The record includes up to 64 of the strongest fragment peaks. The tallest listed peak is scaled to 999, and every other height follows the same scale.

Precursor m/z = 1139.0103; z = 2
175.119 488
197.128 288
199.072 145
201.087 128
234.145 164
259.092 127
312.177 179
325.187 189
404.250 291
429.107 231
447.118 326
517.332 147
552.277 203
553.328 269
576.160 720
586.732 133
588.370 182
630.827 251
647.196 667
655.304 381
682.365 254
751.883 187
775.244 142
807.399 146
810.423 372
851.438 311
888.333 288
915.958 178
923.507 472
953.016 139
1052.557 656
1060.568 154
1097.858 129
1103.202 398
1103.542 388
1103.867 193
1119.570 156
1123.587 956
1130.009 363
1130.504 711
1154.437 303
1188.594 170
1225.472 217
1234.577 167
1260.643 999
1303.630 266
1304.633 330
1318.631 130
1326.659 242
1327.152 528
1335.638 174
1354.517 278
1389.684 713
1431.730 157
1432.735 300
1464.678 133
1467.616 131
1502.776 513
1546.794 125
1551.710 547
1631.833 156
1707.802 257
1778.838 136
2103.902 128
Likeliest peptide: C[+39.9949]SSEEAQLEHAELQEQLHR
Reliability: medium, 70%
Could also be: other [very low, 30%]
Measured neutral mass: 2276.006 Da
Peak annotations: 175.119 = y(1); 201.087 = internal-EA; 259.092 = internal-EE; 312.177 = y(2); 429.107 = b(4)-H2O; 447.118 = b(4); 553.328 = y(4); 576.160 = b(5); 630.827 = y(10)++; 647.196 = b(6); 682.365 = y(5); 751.883 = y(12)++; 775.244 = b(7); 807.399 = y(13)-NH3++; 810.423 = y(6); 851.438 = y(14)++; 888.333 = b(8); 915.958 = y(15)++; 923.507 = y(7); 1052.557 = y(8); 1123.587 = y(9); 1130.009 = p-H2O++; 1130.504 = p-NH3++; 1154.437 = b(10); 1225.472 = b(11); 1260.643 = y(10); 1354.517 = b(12); 1389.684 = y(11); 1467.616 = b(13); 1502.776 = y(12)

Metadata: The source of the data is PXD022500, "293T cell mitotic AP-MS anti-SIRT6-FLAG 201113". The sample was obtained from Homo sapiens. The protein sample was treated with trypsin for digestion. These are HCD spectra acquired on Q Exactive HF.